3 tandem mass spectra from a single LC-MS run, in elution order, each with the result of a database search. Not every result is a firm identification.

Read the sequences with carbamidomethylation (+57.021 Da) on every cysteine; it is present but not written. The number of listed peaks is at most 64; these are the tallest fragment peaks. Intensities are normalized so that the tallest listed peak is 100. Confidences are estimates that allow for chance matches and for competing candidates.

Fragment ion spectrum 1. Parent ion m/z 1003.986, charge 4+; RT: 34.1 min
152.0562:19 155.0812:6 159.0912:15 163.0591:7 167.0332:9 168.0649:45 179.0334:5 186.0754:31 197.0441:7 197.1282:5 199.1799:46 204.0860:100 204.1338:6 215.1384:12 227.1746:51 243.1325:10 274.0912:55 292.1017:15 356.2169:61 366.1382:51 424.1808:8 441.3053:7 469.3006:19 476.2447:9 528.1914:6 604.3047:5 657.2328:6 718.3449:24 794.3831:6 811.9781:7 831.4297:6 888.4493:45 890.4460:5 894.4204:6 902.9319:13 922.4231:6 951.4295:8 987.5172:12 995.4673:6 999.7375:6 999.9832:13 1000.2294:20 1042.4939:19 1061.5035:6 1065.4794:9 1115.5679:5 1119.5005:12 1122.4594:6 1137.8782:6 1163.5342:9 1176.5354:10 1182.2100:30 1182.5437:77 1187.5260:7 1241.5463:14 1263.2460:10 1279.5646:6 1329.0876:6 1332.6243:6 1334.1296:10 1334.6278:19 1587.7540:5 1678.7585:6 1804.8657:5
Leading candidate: ILEIPGPGDNQHFGDLHQTELGPSGAGCQVGINQNGTGK (fairly high, 90%)
Modified residues: only the fixed ones; Monoisotopic mass: 4011.9133 Da; Explained intensity: 41%; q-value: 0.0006; Neutral mass: 4011.915 Da
Ions assigned:
a2: 199.1799
y2: 204.1338
b2: 227.1746
b3: 356.2169
int PGPGD: 424.1808
a4: 441.3053
b4: 469.3006
y5: 476.2447
y6: 604.3047
y7: 718.3449
y8: 831.4297
y9: 888.4493
y10: 987.5172
b30³⁺: 1042.4939
b31³⁺: 1061.5035
y11: 1115.5679
y35³⁺: 1182.2100
y35³⁺ 13C: 1182.5437
y13: 1332.6243

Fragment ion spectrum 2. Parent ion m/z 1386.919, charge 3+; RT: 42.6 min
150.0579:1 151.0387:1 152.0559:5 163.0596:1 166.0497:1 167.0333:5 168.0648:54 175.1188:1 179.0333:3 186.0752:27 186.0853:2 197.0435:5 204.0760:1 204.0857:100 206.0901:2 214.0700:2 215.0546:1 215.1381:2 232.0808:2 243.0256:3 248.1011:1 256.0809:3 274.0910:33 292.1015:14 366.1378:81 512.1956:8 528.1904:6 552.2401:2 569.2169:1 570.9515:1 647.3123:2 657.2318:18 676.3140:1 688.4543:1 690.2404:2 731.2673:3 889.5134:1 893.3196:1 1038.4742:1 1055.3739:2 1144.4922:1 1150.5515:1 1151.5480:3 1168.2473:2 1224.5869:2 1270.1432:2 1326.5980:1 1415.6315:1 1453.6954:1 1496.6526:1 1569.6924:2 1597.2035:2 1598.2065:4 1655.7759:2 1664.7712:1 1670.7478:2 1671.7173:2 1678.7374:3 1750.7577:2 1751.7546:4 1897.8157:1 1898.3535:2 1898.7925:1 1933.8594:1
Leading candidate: unknown
Neutral mass: 4157.735 Da

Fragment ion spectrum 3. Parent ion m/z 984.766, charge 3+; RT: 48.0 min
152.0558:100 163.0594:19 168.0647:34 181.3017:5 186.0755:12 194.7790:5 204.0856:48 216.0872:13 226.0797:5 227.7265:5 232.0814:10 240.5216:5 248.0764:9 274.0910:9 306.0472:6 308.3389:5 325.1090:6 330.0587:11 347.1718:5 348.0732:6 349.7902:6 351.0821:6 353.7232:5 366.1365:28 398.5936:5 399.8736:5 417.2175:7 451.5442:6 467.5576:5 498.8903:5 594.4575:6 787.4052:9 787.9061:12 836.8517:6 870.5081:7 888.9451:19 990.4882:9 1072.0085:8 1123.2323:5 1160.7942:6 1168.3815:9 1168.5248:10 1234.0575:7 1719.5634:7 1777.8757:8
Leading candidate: unknown
Neutral mass: 2951.276 Da

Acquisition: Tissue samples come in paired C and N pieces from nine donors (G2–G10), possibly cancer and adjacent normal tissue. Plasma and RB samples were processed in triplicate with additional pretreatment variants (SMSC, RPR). Peptides were generated by digestion with trypsin. Fragmentation: HCD.